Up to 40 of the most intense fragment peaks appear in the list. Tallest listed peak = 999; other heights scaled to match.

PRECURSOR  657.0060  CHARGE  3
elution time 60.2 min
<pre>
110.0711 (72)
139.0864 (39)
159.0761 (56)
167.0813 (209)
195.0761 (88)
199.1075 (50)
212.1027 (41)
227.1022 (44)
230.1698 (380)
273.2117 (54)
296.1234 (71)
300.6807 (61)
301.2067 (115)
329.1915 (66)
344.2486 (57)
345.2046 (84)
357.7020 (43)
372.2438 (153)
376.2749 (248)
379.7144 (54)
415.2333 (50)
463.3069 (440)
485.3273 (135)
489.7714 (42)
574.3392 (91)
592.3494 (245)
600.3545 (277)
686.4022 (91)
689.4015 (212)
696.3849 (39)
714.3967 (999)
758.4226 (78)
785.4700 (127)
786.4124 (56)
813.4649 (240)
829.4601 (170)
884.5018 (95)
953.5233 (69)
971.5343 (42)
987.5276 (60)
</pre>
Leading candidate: [+229.1629]-AALDGGVASAAS[+79.9663]PESK[+229.1629]
Conf.: 0.99
Runners-up: none
Molecular formula: C75[13C]8H140N19[15N]2O31P
Monoisotopic mass: 1967.9971 Da
Error: -0.5 ppm
Bonds covered: 12 of 15
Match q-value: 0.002
Protein match: Beta/gamma crystallin domain-containing protein 1 (CRYBG1, Q9Y4K1)
Observed mass: 1967.996 Da
Fragment ions:
<pre>
110.0711 (72) "unknown"
139.0864 (39) "unknown"
159.0761 (56) "int. AS"
167.0813 (209) "unknown"
195.0761 (88) "unknown"
199.1075 (50) "int. PE-CO"
212.1027 (41) "unknown"
227.1022 (44) "int. PE"
230.1698 (380) "cleaved tag"
273.2117 (54) "a1"
296.1234 (71) "unknown"
300.6807 (61) "unknown"
301.2067 (115) "b1"
329.1915 (66) "unknown"
344.2486 (57) "a2"
345.2046 (84) "y4++"
357.7020 (43) "unknown"
372.2438 (153) "b2"
376.2749 (248) "y1"
379.7144 (54) "y5-H3PO4++"
415.2333 (50) "y6-H3PO4++"
463.3069 (440) "y2"
485.3273 (135) "b3"
489.7714 (42) "unknown"
574.3392 (91) "y3-H2O"
592.3494 (245) "y3"
600.3545 (277) "b4"
686.4022 (91) "a6"
689.4015 (212) "y4"
696.3849 (39) "b6-H2O"
714.3967 (999) "b6"
758.4226 (78) "y5-H3PO4"
785.4700 (127) "a7"
786.4124 (56) "unknown"
813.4649 (240) "b7"
829.4601 (170) "y6-H3PO4"
884.5018 (95) "b8"
953.5233 (69) "b9-H2O"
971.5343 (42) "b9"
987.5276 (60) "y8-H3PO4"
</pre>

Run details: The specimen is from Homo sapiens. Recorded for this sample: strain: HuCCT1; material: biliary tract cancer cells; extract: IMAC phosphopeptide enrichment. Enzyme: trypsin. The peptides were measured on Q Exactive.